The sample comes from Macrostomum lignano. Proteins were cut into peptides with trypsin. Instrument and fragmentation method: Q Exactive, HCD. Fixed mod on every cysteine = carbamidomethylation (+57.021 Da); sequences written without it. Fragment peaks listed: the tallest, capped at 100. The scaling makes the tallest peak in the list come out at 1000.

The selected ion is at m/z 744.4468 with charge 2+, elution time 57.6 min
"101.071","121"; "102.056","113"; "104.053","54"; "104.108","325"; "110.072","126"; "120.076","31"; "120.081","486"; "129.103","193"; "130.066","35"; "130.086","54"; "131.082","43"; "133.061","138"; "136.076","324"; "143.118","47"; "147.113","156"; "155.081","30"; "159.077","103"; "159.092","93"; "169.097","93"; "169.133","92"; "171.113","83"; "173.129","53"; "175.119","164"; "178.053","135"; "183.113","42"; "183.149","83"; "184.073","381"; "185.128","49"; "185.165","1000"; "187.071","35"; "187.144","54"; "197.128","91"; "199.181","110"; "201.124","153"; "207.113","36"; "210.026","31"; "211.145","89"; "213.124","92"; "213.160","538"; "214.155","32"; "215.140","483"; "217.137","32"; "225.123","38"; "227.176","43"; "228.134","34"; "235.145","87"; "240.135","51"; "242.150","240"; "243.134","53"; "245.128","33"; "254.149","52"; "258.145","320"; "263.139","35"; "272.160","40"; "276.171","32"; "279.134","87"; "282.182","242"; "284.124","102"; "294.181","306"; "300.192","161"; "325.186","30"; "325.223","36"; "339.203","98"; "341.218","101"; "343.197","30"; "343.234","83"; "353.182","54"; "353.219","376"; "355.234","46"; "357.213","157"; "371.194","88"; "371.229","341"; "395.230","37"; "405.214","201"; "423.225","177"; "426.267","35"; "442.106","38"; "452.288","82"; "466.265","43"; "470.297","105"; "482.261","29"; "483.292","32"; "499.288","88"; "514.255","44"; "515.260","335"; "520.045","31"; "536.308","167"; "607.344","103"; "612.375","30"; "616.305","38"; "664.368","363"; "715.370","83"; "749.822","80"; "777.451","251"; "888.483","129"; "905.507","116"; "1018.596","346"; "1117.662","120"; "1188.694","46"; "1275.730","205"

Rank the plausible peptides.
VISAVLQLGAIEFK (99%)

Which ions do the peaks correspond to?
101.071: Imm-Q | 102.056: Imm-E | 120.081: Imm-F | 129.103: y1-18 | 130.086: y1-17 | 131.082: internal-SA-28 | 143.118: internal-AV-28 | 147.113: y1 | 159.077: internal-SA | 171.113: internal-AV | 173.129: internal-IS-28 | 183.113: internal-IS-18 | 185.128: internal-AI | 185.165: a2 | 201.124: internal-IS | 213.160: b2 | 214.155: internal-LQ-28 | 215.140: internal-IE-28 | 225.123: internal-IE-18 | 240.135: internal-SAV-18 | 242.150: internal-LQ | 243.134: internal-IE | 254.149: internal-ISA-18 | 258.145: internal-SAV | 272.160: internal-ISA | 276.171: y2-18 | 282.182: b3-18 | 294.181: y2 | 300.192: b3 | 341.218: internal-VLQ | 343.234: a4 | 353.219: b4-18 | 355.234: internal-LQL | 371.194: internal-GAIE | 371.229: b4 | 405.214: y3-18 | 423.225: y3 | 452.288: b5-18 | 470.297: b5 | 536.308: y4 | 607.344: y5 | 664.368: y6 | 777.451: y7 | 888.483: y8-17 | 905.507: y8 | 1018.596: y9 | 1117.662: y10 | 1188.694: y11 | 1275.730: y12

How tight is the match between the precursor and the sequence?
Calculation gives m/z 744.4452, hence an error of +2.1 ppm.

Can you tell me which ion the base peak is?
m/z 185.165, ion a2, the first 2 residues (VI), charge 1+, minus CO.

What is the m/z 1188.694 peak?
The ion at m/z 1188.694 is y11, corresponding to the last 11 residues (AVLQLGAIEFK), charge 1+.